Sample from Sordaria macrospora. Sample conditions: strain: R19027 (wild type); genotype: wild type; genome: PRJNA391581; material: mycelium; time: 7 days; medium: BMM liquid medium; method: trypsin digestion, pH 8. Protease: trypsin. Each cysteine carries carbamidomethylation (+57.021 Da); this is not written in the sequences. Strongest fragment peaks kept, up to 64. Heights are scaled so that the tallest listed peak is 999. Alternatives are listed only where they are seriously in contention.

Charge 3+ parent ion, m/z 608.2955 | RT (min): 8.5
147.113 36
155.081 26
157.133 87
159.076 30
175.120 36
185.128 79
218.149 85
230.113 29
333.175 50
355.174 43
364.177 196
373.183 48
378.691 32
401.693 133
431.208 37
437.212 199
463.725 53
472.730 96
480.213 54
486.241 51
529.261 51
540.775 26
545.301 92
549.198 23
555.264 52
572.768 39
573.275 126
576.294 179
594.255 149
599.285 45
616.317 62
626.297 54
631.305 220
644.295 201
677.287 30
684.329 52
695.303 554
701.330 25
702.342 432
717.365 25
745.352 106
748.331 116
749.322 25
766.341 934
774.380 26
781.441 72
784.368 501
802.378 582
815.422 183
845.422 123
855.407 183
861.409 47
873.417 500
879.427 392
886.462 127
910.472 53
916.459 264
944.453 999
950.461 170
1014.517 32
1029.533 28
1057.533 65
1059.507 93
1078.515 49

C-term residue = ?
It is lysine (K).

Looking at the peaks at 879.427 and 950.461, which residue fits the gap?
The interval measures 71.034 and matches alanine (A), residue mass 71.037.

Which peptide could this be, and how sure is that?
1. RNASGSATGAALATNM[+15.9949]DAK 99%

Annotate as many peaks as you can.
147.113 y1 | 218.149 y2 | 333.175 y3 | 480.213 y4 | 594.255 y5 | 695.303 y6 | 766.341 y7 | 879.427 y8 | 950.461 y9 | 1078.515 y11 | 486.241 b5 | 573.275 b6 | 745.352 b8 | 373.183 b8^2 | 802.378 b9 | 401.693 b9^2 | 873.417 b10 | 437.212 b10^2 | 944.453 b11 | 472.730 b11^2 | 1057.533 b12 | 631.305 y6-64 | 677.287 y6-18 | 702.342 y7-64 | 748.331 y7-18 | 749.322 y7-17 | 815.422 y8-64 | 861.409 y8-18 | 431.208 y8-18^2 | 886.462 y9-64 | 1014.517 y11-64 | 555.264 b6-18 | 626.297 b7-18 | 364.177 b8-18^2 | 784.368 b9-18 | 855.407 b10-18 | 463.725 b11-18^2 | 717.365 a8 | 774.380 a9 | 845.422 a10 | 916.459 a11 | 157.133 int(AL-28) | 159.076 int(AS) | 185.128 int(AL) | 230.113 int(ATG)

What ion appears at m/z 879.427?
The peak at m/z 879.427 comes from y8, that is, the last 8 residues (LATNMDAK), charge 1+.

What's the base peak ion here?
m/z 944.453 = b11; the first 11 residues (RNASGSATGAA), charge 1+.